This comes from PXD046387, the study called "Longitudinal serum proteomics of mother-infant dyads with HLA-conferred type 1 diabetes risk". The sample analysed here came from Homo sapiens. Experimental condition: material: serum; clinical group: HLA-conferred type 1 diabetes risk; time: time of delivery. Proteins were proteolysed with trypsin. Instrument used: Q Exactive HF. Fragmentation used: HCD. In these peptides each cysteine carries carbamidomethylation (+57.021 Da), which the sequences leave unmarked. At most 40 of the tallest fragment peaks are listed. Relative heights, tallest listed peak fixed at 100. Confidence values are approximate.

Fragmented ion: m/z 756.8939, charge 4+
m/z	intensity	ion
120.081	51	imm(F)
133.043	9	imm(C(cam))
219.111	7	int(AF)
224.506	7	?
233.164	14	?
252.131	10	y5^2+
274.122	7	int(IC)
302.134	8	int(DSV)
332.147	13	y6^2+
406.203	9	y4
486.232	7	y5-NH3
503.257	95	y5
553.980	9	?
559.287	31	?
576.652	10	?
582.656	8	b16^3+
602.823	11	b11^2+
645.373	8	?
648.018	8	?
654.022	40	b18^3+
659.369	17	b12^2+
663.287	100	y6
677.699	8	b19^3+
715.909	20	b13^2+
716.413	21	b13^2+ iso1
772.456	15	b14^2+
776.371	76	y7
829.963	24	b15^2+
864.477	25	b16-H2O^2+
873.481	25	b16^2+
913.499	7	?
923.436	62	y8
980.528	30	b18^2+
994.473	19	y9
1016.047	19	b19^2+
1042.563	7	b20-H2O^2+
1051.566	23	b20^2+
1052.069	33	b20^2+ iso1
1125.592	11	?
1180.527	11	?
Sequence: RLEKEVGTPHGIILDSVDAAFICPGSSR (confidence 99%)
Chemical formula: C131H214N38O42S | Calculated monoisotopic mass: 3023.5499 Da | Mass error: -1.1 ppm | Explained intensity: 88% | Backbone bonds with an ion: 13 of 27 | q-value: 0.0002 | Protein match: Hemopexin (HPX, P02790)